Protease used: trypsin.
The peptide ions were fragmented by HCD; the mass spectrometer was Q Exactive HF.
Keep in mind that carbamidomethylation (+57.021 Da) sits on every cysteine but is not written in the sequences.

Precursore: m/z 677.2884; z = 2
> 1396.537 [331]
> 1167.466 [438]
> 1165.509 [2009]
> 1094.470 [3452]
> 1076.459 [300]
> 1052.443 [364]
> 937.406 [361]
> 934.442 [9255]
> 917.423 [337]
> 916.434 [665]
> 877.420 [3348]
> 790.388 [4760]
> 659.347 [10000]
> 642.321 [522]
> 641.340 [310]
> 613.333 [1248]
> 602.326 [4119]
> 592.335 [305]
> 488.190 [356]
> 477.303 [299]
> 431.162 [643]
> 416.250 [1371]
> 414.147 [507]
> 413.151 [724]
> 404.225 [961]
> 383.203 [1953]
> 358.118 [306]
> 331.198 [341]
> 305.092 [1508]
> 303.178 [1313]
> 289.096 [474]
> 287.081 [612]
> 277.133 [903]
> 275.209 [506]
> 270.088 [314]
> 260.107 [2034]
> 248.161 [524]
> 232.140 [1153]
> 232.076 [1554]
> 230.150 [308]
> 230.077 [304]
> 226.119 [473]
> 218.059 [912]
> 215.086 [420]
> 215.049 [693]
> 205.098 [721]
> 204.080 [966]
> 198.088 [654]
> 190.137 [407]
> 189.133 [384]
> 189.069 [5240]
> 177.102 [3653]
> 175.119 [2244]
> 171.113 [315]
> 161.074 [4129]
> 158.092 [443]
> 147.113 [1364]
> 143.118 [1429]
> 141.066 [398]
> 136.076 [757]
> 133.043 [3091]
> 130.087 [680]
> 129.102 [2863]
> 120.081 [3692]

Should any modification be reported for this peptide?
Nope.

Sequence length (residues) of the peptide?
A total of 14 residues.

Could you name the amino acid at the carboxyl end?
Arginine (R).

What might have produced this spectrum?
GMACGSMGPTTAGR
Posterior probability: 99%

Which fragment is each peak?
imm(C(cam)) at 133.043 | y1-NH3 at 158.092 | a2 at 161.074 | y1 at 175.119 | b2 at 189.069 | internal AC-CO at 204.080 | internal CG at 218.059 | internal AC at 232.076 | y2 at 232.140 | b3 at 260.107 | internal CGS-H2O at 287.081 | internal ACG at 289.096 | y3 at 303.178 | internal CGS at 305.092 | y4 at 404.225 | y6 at 602.326 | y7-H2O at 641.340 | y7-NH3 at 642.321 | y7 at 659.347 | y8 at 790.388 | y9 at 877.420 | y10-H2O at 916.434 | y10-NH3 at 917.423 | y10 at 934.442 | y11-H2O at 1076.459 | y11 at 1094.470 | y12 at 1165.509

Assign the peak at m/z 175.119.
The ion y1 gives the peak at m/z 175.119; it corresponds to the last residue (R), charge 1+.

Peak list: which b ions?
b2 and b3.

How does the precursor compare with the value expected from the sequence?
Calculated m/z 677.2890 implies an error of -0.9 ppm.